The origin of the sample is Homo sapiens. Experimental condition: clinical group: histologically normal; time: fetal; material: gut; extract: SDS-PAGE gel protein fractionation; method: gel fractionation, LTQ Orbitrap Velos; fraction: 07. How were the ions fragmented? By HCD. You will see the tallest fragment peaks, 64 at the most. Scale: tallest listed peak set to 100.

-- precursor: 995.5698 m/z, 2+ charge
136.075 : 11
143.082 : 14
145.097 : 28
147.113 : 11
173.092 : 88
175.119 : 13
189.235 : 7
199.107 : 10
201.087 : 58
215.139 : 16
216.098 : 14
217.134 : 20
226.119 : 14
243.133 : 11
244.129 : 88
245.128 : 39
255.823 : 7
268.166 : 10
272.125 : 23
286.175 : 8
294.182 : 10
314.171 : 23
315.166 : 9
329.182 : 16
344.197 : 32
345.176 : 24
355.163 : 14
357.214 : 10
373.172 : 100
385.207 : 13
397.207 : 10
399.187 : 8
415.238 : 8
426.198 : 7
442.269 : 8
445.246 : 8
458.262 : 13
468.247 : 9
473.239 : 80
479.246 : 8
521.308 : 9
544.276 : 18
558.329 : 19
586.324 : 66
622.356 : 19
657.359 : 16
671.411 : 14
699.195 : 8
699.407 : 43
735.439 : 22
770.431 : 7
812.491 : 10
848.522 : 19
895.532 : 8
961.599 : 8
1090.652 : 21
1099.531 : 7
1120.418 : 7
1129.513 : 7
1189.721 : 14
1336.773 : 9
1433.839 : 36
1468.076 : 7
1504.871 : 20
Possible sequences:
1. TAAEIAPFVEILLTNLFK (0.99)
Modifications: none
Theoretical neutral mass: 1989.1187 Da
Precursor error: +3.2 ppm
Bonds covered: 14 of 17
From protein: Exportin-2 (CSE1L, P55060)
Position in protein: 542-559
Order not fixed by the main ion series: T1-A2, P7-F8, N15-L16
What each peak is:
136.075 : 11 "unassigned"
143.082 : 14 "AA internal"
145.097 : 28 "a2"
147.113 : 11 "y1"
173.092 : 88 "b2"
175.119 : 13 "unassigned"
189.235 : 7 "unassigned"
199.107 : 10 "unassigned"
201.087 : 58 "AE internal"
215.139 : 16 "LT internal"
216.098 : 14 "TN internal"
217.134 : 20 "PF-CO internal"
226.119 : 14 "b3-H2O"
243.133 : 11 "EI internal"
244.129 : 88 "b3"
245.128 : 39 "PF internal"
255.823 : 7 "unassigned"
268.166 : 10 "unassigned"
272.125 : 23 "AAE internal"
286.175 : 8 "unassigned"
294.182 : 10 "y2"
314.171 : 23 "AEI internal"
315.166 : 9 "unassigned"
329.182 : 16 "LTN internal"
344.197 : 32 "PFV internal"
345.176 : 24 "a4"
355.163 : 14 "b4-H2O"
357.214 : 10 "unassigned"
373.172 : 100 "b4"
385.207 : 13 "AAEI internal"
397.207 : 10 "unassigned"
399.187 : 8 "unassigned"
415.238 : 8 "unassigned"
426.198 : 7 "unassigned"
442.269 : 8 "LLTN internal"
445.246 : 8 "unassigned"
458.262 : 13 "unassigned"
468.247 : 9 "b5-H2O"
473.239 : 80 "PFVE internal"
479.246 : 8 "unassigned"
521.308 : 9 "y4"
544.276 : 18 "unassigned"
558.329 : 19 "unassigned"
586.324 : 66 "PFVEI internal"
622.356 : 19 "y5"
657.359 : 16 "unassigned"
671.411 : 14 "unassigned"
699.195 : 8 "unassigned"
699.407 : 43 "PFVEIL internal"
735.439 : 22 "y6"
770.431 : 7 "unassigned"
812.491 : 10 "unassigned"
848.522 : 19 "y7"
895.532 : 8 "unassigned"
961.599 : 8 "y8"
1090.652 : 21 "y9"
1099.531 : 7 "unassigned"
1120.418 : 7 "unassigned"
1129.513 : 7 "unassigned"
1189.721 : 14 "y10"
1336.773 : 9 "unassigned"
1433.839 : 36 "y12"
1468.076 : 7 "unassigned"
1504.871 : 20 "y13"